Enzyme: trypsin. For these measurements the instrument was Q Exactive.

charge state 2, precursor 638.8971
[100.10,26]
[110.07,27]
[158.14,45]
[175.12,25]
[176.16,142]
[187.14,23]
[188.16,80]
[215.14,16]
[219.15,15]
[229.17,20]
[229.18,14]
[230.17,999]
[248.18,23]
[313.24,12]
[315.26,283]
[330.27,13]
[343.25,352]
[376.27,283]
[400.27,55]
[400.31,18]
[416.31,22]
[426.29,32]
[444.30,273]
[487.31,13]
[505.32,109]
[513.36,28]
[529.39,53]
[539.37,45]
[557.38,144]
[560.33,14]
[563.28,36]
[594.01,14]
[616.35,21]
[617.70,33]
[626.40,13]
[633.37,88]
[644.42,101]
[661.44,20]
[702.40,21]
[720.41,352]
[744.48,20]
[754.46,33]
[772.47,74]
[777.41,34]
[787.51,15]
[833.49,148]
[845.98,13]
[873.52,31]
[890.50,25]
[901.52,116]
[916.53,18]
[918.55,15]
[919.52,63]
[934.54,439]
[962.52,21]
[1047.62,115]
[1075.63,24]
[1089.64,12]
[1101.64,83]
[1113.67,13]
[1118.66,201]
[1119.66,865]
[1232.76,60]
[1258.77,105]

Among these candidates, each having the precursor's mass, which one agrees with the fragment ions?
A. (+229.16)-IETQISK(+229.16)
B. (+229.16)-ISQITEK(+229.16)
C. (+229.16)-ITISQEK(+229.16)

The peptide is (+229.16)-ITISQEK(+229.16) (C).

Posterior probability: 99%
Peak annotations: 230.17: whole tag; 934.54: y6; 343.25: b1; 720.41: y4; 315.26: a1; 376.27: y1; 444.30: b2; 833.49: y5; 557.38: b3; 901.52: b6; 505.32: y2; 644.42: b4; 633.37: y3; 772.47: b5; 529.39: a3; 539.37: b3-18; 754.46: b5-18; 426.29: b2-18; 873.52: a6; 187.14: int. TI-28; 416.31: a2; 702.40: y4-18; 616.35: y3-17; 744.48: a5; 916.53: y6-18; 215.14: int. TI; 626.40: b4-18; 487.31: y2-18